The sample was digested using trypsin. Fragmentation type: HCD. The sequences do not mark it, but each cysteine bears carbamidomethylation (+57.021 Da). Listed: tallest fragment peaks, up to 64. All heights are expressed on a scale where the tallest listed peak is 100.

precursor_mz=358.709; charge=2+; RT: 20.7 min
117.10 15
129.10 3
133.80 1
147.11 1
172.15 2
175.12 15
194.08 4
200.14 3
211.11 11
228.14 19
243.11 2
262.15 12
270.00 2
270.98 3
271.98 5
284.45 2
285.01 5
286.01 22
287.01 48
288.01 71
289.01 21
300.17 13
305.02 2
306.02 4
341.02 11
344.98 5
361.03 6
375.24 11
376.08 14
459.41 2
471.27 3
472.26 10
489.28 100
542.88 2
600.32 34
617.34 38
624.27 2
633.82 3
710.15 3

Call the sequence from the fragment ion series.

The precursor, m/z 358.709 with charge state 2+, has neutral mass 715.403 Da.

y series (read from the C-terminus; start 19.018, water plus a proton):
y1 175.12: +156.10 = R
y2 262.15: +87.03 = S
y3 375.24: +113.09 = L/I
y4 489.28: +114.04 = N
y5 617.34: +128.06 = Q
Remainder from the last y ion to MH+: 99.07 = V

The peptide that matches is VQNISR, with a calculated mass of 715.398 Da. Caveat: nothing in these steps tells L from I.

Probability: 90%
Not ruled out: VQNLSR - 10%
Marked peaks (first sequence): y1 at 175.12; a2 at 200.14; b2-NH3 at 211.11; b2 at 228.14; int(QN) at 243.11; y2 at 262.15; y5-H2O++ at 300.17; y3 at 375.24; y4-H2O at 471.27; y4-NH3 at 472.26; y4 at 489.28; y5-NH3 at 600.32; y5 at 617.34